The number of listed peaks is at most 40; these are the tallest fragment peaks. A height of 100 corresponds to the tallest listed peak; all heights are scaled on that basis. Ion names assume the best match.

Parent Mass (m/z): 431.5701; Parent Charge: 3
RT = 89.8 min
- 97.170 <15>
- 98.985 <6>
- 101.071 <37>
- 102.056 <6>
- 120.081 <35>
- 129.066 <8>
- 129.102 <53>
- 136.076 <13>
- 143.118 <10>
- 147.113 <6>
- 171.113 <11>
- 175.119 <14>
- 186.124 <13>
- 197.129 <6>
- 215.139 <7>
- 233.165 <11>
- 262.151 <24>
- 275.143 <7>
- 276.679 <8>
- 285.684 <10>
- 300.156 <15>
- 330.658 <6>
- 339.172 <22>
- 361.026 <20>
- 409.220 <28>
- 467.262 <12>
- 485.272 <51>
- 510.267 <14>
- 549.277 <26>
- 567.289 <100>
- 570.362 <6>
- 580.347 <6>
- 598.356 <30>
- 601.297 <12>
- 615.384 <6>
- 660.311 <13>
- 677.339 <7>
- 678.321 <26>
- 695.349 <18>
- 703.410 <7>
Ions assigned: 175.119 is y1 | 262.151 is y2 | 409.220 is y3 | 510.267 is y4 | 567.289 is y5 | 695.349 is y6 | 186.124 is b2 | 485.272 is b5 | 598.356 is b6 | 549.277 is y5-H2O | 275.143 is y5-H2O++ | 677.339 is y6-H2O | 678.321 is y6-NH3 | 339.172 is y6-H2O++ | 467.262 is b5-H2O | 580.347 is b6-H2O | 570.362 is a6 | 143.118 is internal GL-CO | 171.113 is internal GL | 300.156 is internal GLE | 101.071 is Q immonium | 102.056 is E immonium | 120.081 is F immonium
Proposed peptide: GKGLEIQGTFSR
How sure: 99%
Lower-ranked matches: n/a
Elemental formula: C56H93N17O18; Precursor mass error: +0.0 ppm; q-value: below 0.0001; From protein: AP complex subunit beta (AP-1-2beta, Q24253); Location: 704-715; Protein's organism: Drosophila melanogaster; Precursor neutral mass: 1291.688 Da; Stretches of unproven order: G1-K2, G3-E5

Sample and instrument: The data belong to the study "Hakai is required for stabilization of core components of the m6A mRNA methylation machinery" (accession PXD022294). The material is from Drosophila melanogaster. The sample: strain: S2R+; material: cells; genotype: control knockdown (lacZ dsRNA). Digestion of the proteins employed trypsin. Measured on Q Exactive Plus (HCD).